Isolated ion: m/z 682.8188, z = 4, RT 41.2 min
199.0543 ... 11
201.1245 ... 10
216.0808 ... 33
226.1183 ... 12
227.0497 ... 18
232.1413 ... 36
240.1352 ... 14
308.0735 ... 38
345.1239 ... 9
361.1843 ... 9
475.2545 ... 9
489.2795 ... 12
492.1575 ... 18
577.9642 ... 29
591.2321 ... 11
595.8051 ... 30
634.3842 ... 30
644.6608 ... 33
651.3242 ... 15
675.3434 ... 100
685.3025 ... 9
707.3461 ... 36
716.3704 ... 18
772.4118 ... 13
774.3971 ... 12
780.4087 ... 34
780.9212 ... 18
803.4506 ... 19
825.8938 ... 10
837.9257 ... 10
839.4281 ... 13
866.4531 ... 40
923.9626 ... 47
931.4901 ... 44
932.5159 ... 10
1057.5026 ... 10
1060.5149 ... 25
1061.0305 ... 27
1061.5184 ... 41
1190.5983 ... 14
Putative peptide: C(+57.02)M(+15.99)TTVSWDGDKLQC(+57.02)VQKGEKEGR
Confidence: 99%
Next best: none
Elemental formula: C111H182N34O40S3 | Calculated monoisotopic mass: 2727.2415 Da | Share of listed intensity explained: 66% | Measured neutral mass: 2727.246 Da | Stretches of unproven order: C1-M2, T3-V5, S6-W7, L12-Q13, C14-V15, G18-E19, G22-R23
Matched peaks:
- internal TV, 201.1245
- y2, 232.1413
- b2, 308.0735
- b3-64, 345.1239
- y3, 361.1843
- y4, 489.2795
- b4-18, 492.1575
- y15^3+, 577.9642
- b5-18, 591.2321
- y10^2+, 595.8051
- y11-17^2+, 651.3242
- y6, 675.3434
- b17^3+, 685.3025
- y18^3+, 707.3461
- y12^2+, 716.3704
- y13^2+, 780.4087
- y7, 803.4506
- y14^2+, 837.9257
- y15^2+, 866.4531
- y16^2+, 923.9626
- y8, 931.4901
- y18^2+, 1060.5149
- y10, 1190.5983

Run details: Source organism: Homo sapiens. Recorded for this sample: material: cultured colon cancer cells; method: Q Exactive LC-MS/MS. Protein cleavage by trypsin. Fragmentation | HCD.